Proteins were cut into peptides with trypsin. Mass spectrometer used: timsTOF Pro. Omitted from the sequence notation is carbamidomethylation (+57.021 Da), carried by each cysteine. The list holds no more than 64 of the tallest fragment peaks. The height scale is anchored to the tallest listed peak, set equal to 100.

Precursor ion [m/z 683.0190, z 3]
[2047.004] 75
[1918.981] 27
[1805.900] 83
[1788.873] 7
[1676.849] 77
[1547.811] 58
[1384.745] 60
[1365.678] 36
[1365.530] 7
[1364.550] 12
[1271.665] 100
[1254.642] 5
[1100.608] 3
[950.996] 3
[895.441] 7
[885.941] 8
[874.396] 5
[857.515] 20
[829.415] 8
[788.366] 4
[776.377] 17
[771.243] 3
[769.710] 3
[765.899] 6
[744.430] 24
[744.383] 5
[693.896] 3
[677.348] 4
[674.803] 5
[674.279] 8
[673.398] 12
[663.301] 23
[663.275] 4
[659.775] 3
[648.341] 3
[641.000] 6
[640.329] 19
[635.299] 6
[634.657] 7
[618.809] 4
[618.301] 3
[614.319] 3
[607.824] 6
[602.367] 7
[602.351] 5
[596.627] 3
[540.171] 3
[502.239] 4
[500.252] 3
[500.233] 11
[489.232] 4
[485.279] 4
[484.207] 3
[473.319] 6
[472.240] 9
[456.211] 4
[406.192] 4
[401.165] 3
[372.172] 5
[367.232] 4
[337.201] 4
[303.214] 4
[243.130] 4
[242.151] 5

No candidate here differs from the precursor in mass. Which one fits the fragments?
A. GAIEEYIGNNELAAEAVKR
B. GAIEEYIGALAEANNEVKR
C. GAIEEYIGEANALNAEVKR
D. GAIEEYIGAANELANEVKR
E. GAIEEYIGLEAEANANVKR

A, i.e. GAIEEYIGNNELAAEAVKR.

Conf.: almost certain
Annotation:
242.15	b3+
303.21	y2+
337.20	y6++
406.19	internal EYI
472.24	a5+
473.32	y4+
485.28	y9-NH3++
500.23	b5+
602.37	y5+
607.82	y11++
635.30	a6+
640.33	y17+++
663.30	b6+
673.40	y6+
677.35	precursor-NH3+++
744.43	y7+
765.90	y14-NH3++
776.38	b7+
857.52	y8+
951.00	y17-H2O++
1100.61	y10+
1254.64	y12-NH3+
1271.67	y12+
1384.75	y13+
1547.81	y14+
1676.85	y15+
1788.87	y16-NH3+
1805.90	y16+
1918.98	y17+